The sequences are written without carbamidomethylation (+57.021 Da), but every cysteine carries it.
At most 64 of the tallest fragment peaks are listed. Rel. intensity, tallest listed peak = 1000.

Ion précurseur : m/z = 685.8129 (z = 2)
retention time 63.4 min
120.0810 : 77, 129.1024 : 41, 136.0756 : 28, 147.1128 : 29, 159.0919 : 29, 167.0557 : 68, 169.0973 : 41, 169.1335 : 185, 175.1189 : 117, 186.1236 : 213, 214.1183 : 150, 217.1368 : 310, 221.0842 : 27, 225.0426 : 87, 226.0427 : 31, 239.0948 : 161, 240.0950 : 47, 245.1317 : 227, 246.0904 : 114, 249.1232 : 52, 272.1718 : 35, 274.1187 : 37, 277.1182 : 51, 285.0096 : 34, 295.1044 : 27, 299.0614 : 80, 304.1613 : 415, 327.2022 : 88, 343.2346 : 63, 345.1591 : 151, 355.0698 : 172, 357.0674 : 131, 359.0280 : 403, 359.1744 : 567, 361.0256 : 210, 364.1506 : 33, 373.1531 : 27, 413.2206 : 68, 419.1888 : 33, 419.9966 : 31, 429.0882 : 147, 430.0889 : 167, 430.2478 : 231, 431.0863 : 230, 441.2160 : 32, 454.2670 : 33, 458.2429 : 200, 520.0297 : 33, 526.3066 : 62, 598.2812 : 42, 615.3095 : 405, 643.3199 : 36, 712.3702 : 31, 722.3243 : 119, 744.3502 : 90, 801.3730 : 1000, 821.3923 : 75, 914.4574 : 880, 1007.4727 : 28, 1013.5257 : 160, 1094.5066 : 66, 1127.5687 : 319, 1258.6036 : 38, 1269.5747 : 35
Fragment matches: 175.1189 is y1 +R | 722.3243 is y6 | 821.3923 is y7 +V | 1007.4727 is y8 +W | 1094.5066 is y9 +S | 277.1182 is b2 +FE | 364.1506 is b3 +S | 249.1232 is a2 | 120.0810 is imm F | 159.0919 is imm W
First choice: FESWVSSCVNR
Match confidence: 90%
Modifications: only the fixed ones
Formula: C59H87N17O19S
Calculated mass: 1369.6085 Da
Precursor error: +2.0 ppm
Bond coverage: 5 of 10
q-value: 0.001
Source protein: Glutathione-s-transferase (A0A0F7SQA3)
Precursor neutral mass: 1369.611 Da

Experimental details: Derived from Phaffia rhodozyma. Sample details: strain: CBS 6938; material: cells; time: 12 h culture; extract: K-ε-GG ubiquitin remnant peptide enrichment. Proteolysis: trypsin. For these measurements the instrument was Q Exactive HF-X and fragmentation was done by HCD.